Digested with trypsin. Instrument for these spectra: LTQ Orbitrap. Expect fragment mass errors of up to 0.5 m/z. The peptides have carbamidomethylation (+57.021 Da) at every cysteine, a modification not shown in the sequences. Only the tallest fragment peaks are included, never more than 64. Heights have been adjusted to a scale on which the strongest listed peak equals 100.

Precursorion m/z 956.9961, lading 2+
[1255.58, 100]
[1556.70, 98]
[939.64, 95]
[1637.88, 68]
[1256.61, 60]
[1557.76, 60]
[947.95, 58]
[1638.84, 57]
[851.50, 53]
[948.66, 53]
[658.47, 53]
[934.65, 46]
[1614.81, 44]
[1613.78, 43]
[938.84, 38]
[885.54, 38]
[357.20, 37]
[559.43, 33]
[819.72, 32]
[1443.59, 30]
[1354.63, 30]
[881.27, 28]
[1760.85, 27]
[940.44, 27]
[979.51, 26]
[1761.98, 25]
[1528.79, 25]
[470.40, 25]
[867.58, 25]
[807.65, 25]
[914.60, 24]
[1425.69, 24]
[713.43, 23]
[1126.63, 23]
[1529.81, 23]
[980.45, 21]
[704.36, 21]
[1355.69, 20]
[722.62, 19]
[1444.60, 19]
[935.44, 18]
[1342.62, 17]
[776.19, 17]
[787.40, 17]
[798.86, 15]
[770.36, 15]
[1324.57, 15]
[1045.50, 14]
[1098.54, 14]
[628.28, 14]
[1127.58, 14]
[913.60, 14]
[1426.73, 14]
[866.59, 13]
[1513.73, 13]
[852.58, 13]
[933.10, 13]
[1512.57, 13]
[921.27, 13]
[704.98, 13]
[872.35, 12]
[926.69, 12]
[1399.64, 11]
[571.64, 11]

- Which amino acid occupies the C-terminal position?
  Lysine (K).

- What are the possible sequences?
  IR[+6.0201]PGEYEQFESTIGFK[+6.0201]
Probability: 0.99

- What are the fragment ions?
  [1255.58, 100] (b10)
[1556.70, 98] (b13)
[939.64, 95] (?)
[1637.88, 68] (y14)
[1256.61, 60] (b10 isotope)
[1557.76, 60] (b13 isotope)
[947.95, 58] (parent-H2O(2+))
[1638.84, 57] (y14 isotope)
[851.50, 53] (b7)
[948.66, 53] (?)
[658.47, 53] (y6)
[934.65, 46] (y8)
[1614.81, 44] (b14 isotope)
[1613.78, 43] (b14)
[938.84, 38] (?)
[885.54, 38] (?)
[357.20, 37] (y3)
[559.43, 33] (b5)
[819.72, 32] (y14(2+))
[1443.59, 30] (b12)
[1354.63, 30] (y11)
[881.27, 28] (?)
[1760.85, 27] (b15)
[940.44, 27] (?)
[979.51, 26] (b8)
[1761.98, 25] (b15 isotope)
[1528.79, 25] (a13)
[470.40, 25] (y4)
[867.58, 25] (?)
[807.65, 25] (b14(2+))
[914.60, 24] (?)
[1425.69, 24] (b12-H2O)
[713.43, 23] (?)
[1126.63, 23] (b9)
[1529.81, 23] (?)
[980.45, 21] (?)
[704.36, 21] (b6-H2O)
[1355.69, 20] (y11 isotope)
[722.62, 19] (b6 or b12(2+))
[1444.60, 19] (b12 isotope)
[935.44, 18] (?)
[1342.62, 17] (b11)
[776.19, 17] (?)
[787.40, 17] (y7)
[798.86, 15] (?)
[770.36, 15] (?)
[1324.57, 15] (b11-H2O)
[1045.50, 14] (y9-NH3)
[1098.54, 14] (a9)
[628.28, 14] (b10(2+))
[1127.58, 14] (b9 isotope)
[913.60, 14] (?)
[1426.73, 14] (?)
[866.59, 13] (?)
[1513.73, 13] (?)
[852.58, 13] (b7 isotope)
[933.10, 13] (?)
[1512.57, 13] (?)
[921.27, 13] (?)
[704.98, 13] (?)
[872.35, 12] (?)
[926.69, 12] (?)
[1399.64, 11] (?)
[571.64, 11] (?)

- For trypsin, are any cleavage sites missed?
  Zero missed sites.

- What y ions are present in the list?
  y3, y4, y6, y7, y8, y11 and y14.

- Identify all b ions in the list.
  b5, b7, b8, b9, b10, b11, b12, b13, b14 and b15.

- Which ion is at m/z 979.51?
  The annotation at m/z 979.51 is b8, which stands for the first 8 residues (IRPGEYEQ), charge 1+.